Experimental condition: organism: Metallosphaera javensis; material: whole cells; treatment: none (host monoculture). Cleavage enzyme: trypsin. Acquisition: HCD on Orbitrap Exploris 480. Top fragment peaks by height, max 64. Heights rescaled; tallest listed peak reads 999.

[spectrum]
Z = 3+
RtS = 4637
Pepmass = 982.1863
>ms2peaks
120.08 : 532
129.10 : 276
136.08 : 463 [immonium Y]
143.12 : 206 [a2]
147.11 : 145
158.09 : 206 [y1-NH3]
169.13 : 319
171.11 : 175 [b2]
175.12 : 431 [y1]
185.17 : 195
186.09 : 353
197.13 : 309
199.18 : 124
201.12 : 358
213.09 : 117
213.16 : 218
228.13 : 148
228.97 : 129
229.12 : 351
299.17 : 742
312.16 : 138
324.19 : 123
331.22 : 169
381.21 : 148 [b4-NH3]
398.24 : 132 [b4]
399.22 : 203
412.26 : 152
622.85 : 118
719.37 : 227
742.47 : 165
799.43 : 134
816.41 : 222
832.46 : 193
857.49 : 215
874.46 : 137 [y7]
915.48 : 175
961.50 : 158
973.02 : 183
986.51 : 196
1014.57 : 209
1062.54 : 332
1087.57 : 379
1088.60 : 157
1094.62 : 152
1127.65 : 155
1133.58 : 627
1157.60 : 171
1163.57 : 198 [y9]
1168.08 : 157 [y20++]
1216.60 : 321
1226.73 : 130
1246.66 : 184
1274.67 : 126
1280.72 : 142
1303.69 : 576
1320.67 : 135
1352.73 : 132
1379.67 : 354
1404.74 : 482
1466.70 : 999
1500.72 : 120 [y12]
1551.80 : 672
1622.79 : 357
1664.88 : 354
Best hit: LGVQLVGLSVDSIYSHIAW(diox)LTDIEQR
P(correct): 35%
Other possibilities: another sequence or form (confidence 65%)
Neutral mass: 2943.537 Da